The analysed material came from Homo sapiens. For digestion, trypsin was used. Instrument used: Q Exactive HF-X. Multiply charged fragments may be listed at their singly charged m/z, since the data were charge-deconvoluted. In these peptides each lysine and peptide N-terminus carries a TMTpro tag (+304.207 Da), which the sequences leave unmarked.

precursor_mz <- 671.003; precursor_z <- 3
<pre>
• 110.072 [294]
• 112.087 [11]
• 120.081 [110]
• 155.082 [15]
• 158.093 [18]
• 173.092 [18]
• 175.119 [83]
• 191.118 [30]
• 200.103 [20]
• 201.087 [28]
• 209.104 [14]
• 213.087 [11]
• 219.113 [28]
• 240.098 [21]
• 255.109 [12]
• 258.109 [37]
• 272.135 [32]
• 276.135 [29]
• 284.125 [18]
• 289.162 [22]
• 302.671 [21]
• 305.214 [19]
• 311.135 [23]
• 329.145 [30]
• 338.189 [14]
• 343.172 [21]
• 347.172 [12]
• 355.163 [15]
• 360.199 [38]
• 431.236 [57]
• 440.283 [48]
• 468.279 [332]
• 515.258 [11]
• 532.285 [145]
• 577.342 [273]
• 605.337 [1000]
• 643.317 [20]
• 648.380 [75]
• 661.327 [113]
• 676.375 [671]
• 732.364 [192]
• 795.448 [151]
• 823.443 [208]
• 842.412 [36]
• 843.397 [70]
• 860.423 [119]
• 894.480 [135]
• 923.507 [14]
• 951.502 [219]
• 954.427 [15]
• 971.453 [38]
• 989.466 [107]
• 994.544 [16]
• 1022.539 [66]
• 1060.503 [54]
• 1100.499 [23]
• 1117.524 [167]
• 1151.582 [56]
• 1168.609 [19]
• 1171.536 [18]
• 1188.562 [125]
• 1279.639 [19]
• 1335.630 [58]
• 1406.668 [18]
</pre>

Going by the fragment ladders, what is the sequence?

Given a precursor m/z of 671.003 and a charge of 3+, the neutral mass equals 2009.987 Da.

y series, C-terminal residue first, counted from water plus a proton (19.018):
y1 175.119: +156.101 = R
y2 289.162: +114.043 = N
y3 360.199: +71.037 = A
y4 431.236: +71.037 = A
y5 532.285: +101.049 = T
y6 661.327: +129.042 = E
y7 732.364: +71.037 = A
y8 860.423: +128.059 = Q
y9 989.466: +129.043 = E
y10 1060.503: +71.037 = A
y11 1117.524: +57.021 = G
y12 1188.562: +71.038 = A
y13 1335.630: +147.068 = F
y14 1406.668: +71.038 = A
The gap from the last y ion to the whole peptide (MH+) is 604.33, which corresponds to a gap, perhaps H + Y, or N + W, after taking off the terminal +304.21

From a start of one proton (1.007), the b ions read from the N-terminal end:
b1 468.279: +467.272 = Y with the terminal +304.21
b2 605.337: +137.058 = H
b3 676.375: +71.038 = A
b4 823.443: +147.068 = F
b5 894.480: +71.037 = A
b6 951.502: +57.022 = G
b7 1022.539: +71.037 = A
b8 1151.582: +129.043 = E
b9 1279.639: +128.057 = Q

Result: YHAFAGAEQAETAANR, 2009.988 Da (calculated).

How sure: 99%
Explained peaks: {"110.072": "imm(H)", "112.087": "imm(R-NH3)", "120.081": "imm(F)", "155.082": "int. TA-H2O", "158.093": "y1-NH3+", "173.092": "int. TA", "175.119": "y1+", "191.118": "int. AF-CO", "200.103": "int. QA", "201.087": "int. AE", "209.104": "int. HA", "219.113": "int. AF", "240.098": "int. EQ-H2O", "258.109": "int. EQ", "272.135": "y2-NH3+", "276.135": "int. FAG", "289.162": "y2+", "305.214": "whole tag", "311.135": "int. AEQ-H2O", "329.145": "int. AEQ", "343.172": "y3-NH3+", "347.172": "int. AFAG", "360.199": "y3+", "431.236": "y4+", "440.283": "a1+", "468.279": "b1+", "515.258": "y5-NH3+", "532.285": "y5+", "577.342": "a2+", "605.337": "b2+", "643.317": "y6-H2O+", "648.380": "a3+", "661.327": "y6+", "676.375": "b3+", "732.364": "y7+", "795.448": "a4+", "823.443": "b4+", "842.412": "y8-H2O+", "843.397": "y8-NH3+", "860.423": "y8+", "894.480": "b5+", "923.507": "a6+", "951.502": "b6+", "971.453": "y9-H2O+", "989.466": "y9+", "994.544": "a7+", "1022.539": "b7+", "1060.503": "y10+", "1100.499": "y11-NH3+", "1117.524": "y11+", "1151.582": "b8+", "1171.536": "y12-NH3+", "1188.562": "y12+", "1279.639": "b9+", "1335.630": "y13+", "1406.668": "y14+"}